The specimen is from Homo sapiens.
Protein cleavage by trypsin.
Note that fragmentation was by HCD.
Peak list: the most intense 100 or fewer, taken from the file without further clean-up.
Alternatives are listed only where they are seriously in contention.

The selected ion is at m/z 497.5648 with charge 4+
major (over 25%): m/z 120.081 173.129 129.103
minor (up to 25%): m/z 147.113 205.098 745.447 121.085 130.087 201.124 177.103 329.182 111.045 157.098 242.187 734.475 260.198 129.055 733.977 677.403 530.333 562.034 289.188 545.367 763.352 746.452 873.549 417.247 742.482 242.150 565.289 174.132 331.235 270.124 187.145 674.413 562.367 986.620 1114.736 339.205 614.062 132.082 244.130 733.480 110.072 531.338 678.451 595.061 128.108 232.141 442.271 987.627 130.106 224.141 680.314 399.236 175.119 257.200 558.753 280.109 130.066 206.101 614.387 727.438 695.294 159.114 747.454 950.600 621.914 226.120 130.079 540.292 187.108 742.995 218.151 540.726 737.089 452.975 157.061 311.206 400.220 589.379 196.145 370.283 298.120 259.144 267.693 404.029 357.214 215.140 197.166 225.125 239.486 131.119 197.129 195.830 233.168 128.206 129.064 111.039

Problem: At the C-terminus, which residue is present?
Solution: Lysine, i.e. K.

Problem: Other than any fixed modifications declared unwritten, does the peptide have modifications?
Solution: No modification to report.

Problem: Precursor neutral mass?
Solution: Using (m/z − 1.00728) × 4, the mass is 1986.230 Da.

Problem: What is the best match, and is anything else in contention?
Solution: FGVSIQLKKLKAETLALK
Posterior probability: 99%

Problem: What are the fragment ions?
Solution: immonium F = 120.08; int(SI-CO) = 173.13; y1-H2O = 129.10; y1 = 147.11; b2 = 205.10; y7 = 745.45; immonium F isotope = 121.09; y1-NH3 = 130.09; int(SI) = 201.12; a2 = 177.10; int(SIQ) = 329.18; int(GV) = 157.10; y2-H2O = 242.19; y13-NH3++ isotope = 734.48; y2 = 260.20; y13-NH3++ = 733.98; y15+++ = 562.03; y5 = 545.37; y7 isotope = 746.45; y8 = 873.55; y13++ = 742.48; int(IQ) = 242.15; int(SI-CO) isotope = 174.13; y3 = 331.24; int(TL-CO) = 187.15; y6 = 674.41; y15+++ isotope = 562.37; y9 = 986.62; y10 = 1114.74; y17+++ = 614.06; int(GVS) = 244.13; y13-H2O++ = 733.48; y12++ = 678.45; y16+++ = 595.06; int(SIQL) = 442.27; y9 isotope = 987.63; int(KK) = 257.20; b2 isotope = 206.10; b17+++ = 614.39; y7-H2O = 727.44; int(VS-CO) = 159.11; y7 2nd isotope = 747.45; b11++ = 621.91; int(GVS-H2O) = 226.12; int(VS) = 187.11; int(LKK) = 370.28; int(GVSI) = 357.21; int(TL) = 215.14; int(TL-H2O) = 197.13

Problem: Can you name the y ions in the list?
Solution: y1, y2, y3, y5, y6, y7, y8, y9, y10, y12, y13, y15, y16 and y17.

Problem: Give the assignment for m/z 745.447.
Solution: The peak at m/z 745.447 comes from y7, that is, the last 7 residues (AETLALK), charge 1+.